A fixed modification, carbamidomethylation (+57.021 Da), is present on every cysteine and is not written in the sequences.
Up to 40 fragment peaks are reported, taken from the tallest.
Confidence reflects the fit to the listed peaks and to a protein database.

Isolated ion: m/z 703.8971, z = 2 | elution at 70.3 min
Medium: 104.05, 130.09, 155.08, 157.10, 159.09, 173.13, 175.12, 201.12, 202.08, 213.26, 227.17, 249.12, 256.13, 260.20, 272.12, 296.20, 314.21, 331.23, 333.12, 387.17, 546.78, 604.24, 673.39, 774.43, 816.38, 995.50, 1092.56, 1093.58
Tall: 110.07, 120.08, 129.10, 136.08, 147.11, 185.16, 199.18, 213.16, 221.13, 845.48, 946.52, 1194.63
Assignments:
ion	m/z
a2	185.16
b2	213.16
y1-H2O	129.10
imm F	120.08
internal TF-CO	221.13
y9	946.52
y11	1194.63
y1	147.11
y8	845.48
b3-H2O	296.20
y1-NH3	130.09
y10	1093.58
y7	774.43
internal TF	249.12
internal VT	201.12
b3	314.21
internal VT-CO	173.13
y3	331.23
y6	673.39
y2	260.20
Possible peptides:
1. IVTFTATNLDAIK, 99%
Molecular formula: C64H107N15O20; Precursor mass error: -1.4 ppm; Share of listed intensity explained: 67%; Bond coverage: 9 of 12; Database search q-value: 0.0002; From protein: Uncharacterized protein (DPMN_003936, A0A9D4MQA7); Position in protein: 178-190; Protein's organism: Dreissena polymorpha; Order not shown by the fragments: I1-V2, N8-D10

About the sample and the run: The biological material was derived from Dreissena polymorpha. Enzyme used for proteolysis: trypsin. The measurements were made on Q Exactive HF.